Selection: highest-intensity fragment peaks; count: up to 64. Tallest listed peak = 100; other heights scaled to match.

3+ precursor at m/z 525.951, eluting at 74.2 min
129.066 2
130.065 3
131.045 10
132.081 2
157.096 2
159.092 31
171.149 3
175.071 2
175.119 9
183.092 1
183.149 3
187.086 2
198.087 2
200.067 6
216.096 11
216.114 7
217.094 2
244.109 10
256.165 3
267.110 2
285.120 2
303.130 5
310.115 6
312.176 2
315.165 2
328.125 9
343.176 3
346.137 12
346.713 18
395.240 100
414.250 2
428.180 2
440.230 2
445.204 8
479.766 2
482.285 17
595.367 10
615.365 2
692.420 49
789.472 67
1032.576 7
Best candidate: [Carbamyl]-SSQVVGWPPIGLHR
Match confidence: 0.85
Competing matches: something else (confidence 0.15)
Modified residues: carbamylation on the N-terminus
Formula: C71H110N22O19
Calculated monoisotopic mass: 1574.8318 Da
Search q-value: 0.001
Neutral mass: 1574.831 Da
Order taken from the database: S2-Q3, G6-W7, G11-L12
Explained peaks: 131.045 is b1; 157.096 is internal-VG; 159.092 is W immonium; 175.119 is y1; 198.087 is internal-SQ-18; 200.067 is b2-18; 216.096 is internal-SQ; 216.114 is internal-GW-28; 244.109 is internal-GW; 256.165 is internal-VVG; 312.176 is y2; 315.165 is internal-SQV; 328.125 is b3-18; 343.176 is internal-VGW; 346.137 is b3; 346.713 is y6^2; 395.240 is y7^2; 428.180 is b4-17; 440.230 is internal-VGWP; 445.204 is b4; 479.766 is y8-17^2; 482.285 is y4; 595.367 is y5; 615.365 is internal-PPIGLH; 692.420 is y6; 789.472 is y7; 1032.576 is y9

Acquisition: Species sampled: Arabidopsis thaliana. Proteins were proteolysed with trypsin. Acquisition instrument: Q Exactive Plus.